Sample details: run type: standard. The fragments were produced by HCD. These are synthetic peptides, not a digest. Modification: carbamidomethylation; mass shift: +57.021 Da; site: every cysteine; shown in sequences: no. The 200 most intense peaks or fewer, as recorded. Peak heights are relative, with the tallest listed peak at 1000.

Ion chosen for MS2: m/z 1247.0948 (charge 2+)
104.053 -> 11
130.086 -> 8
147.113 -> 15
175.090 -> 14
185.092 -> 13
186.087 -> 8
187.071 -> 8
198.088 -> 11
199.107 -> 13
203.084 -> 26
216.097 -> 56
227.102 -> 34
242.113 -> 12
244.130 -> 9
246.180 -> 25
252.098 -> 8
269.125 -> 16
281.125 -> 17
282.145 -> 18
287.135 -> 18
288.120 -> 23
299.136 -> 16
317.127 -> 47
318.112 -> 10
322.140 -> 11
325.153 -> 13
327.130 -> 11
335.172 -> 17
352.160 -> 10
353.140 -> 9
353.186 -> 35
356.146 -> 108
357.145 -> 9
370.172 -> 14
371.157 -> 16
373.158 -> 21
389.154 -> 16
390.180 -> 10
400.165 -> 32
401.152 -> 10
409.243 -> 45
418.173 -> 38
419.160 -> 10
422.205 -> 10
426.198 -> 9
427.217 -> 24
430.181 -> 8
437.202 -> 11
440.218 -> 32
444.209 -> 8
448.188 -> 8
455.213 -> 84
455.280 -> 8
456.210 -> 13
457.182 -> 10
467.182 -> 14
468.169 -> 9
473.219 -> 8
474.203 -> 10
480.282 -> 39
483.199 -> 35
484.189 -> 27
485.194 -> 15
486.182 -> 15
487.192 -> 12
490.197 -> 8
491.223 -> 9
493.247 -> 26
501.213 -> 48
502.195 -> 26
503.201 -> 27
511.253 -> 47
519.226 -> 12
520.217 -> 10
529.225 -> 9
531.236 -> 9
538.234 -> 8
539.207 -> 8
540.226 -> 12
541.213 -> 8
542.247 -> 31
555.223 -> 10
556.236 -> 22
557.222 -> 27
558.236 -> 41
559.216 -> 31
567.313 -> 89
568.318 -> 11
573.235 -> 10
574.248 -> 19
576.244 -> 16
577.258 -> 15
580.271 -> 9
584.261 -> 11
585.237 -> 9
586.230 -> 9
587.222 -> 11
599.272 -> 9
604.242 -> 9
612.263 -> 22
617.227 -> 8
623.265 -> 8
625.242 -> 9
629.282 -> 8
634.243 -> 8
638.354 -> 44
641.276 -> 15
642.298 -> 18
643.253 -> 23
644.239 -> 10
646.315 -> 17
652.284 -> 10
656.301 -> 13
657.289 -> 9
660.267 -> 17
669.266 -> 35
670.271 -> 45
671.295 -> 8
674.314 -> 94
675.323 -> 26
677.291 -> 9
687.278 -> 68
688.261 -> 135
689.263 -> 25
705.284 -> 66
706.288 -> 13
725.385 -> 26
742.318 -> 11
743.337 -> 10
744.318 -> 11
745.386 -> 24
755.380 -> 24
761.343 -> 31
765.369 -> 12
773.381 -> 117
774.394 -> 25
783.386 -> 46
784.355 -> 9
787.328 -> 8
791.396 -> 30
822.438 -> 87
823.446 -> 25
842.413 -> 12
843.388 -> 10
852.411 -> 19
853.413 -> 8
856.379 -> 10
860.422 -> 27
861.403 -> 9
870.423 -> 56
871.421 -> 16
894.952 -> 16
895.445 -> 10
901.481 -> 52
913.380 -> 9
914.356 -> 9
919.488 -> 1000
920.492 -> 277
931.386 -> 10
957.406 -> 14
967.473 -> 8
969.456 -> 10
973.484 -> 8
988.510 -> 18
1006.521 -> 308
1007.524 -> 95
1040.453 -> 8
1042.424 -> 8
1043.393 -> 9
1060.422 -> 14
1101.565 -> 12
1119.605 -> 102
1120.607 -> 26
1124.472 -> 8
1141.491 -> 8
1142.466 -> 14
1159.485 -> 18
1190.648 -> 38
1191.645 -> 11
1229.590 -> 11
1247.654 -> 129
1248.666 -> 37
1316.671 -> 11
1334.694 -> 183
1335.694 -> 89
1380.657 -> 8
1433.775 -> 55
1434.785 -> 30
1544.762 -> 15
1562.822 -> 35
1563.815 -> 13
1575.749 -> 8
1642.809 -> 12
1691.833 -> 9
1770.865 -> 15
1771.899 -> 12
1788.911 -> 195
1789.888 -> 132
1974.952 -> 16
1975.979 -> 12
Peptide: MANTTGEPEEVSGALSPPSASAYVK (prob. 99%)
Mods: none | Error: +0.4 ppm | Intensity explained: 68% | Bonds covered: 22 of 24
Identified fragments: M immonium 104.053 | y1-17 130.086 | y1 147.113 | a2 175.090 | SP internal 185.092 | AN internal 186.087 | GE internal 187.071 | NT-18 internal 198.088 | EP-28 internal 199.107 | b2 203.084 | NT internal 216.097 | EP internal 227.102 | VSG internal 244.130 | y2 246.180 | ANT-18 internal 269.125 | SPP internal 282.145 | ANT internal 287.135 | TGE internal 288.120 | b3 317.127 | SAY internal 322.140 | EPE internal 356.146 | a4 390.180 | b4-18 400.165 | b4-17 401.152 | y3 409.243 | b4 418.173 | PEEV internal 455.213 | y4 480.282 | b5-18 501.213 | b5-17 502.195 | PPSASA internal 511.253 | b5 519.226 | PEEVS internal 542.247 | b6-18 558.236 | b6-17 559.216 | y5 567.313 | y5 13C 568.318 | b6 576.244 | PSASAY internal 577.258 | y6 638.354 | a7 677.291 | b7-18 687.278 | b7-17 688.261 | b7-17 13C 689.263 | b7 705.284 | b7 13C 706.288 | y7 725.385 | y16-17(2+) 773.381 | y8 822.438 | y8 13C 823.446 | y18(2+) 894.952 | y9-18 901.481 | b9-18 913.380 | b9-17 914.356 | y9 919.488 | y9 13C 920.492 | b9 931.386 | y10-18 988.510 | y10 1006.521 | y10 13C 1007.524 | b10-18 1042.424 | b10-17 1043.393 | b10 1060.422 | y11 1119.605 | y11 13C 1120.607 | b11-18 1141.491 | b11-17 1142.466 | b11 1159.485 | y12 1190.648 | y12 13C 1191.645 | y14-18 1316.671 | y14 1334.694 | y14 13C 1335.694 | y15 1433.775 | y15 13C 1434.785 | y16 1562.822 | y16 13C 1563.815 | y17 1691.833 | y18-18 1770.865 | y18-17 1771.899 | y18 1788.911 | y20 1974.952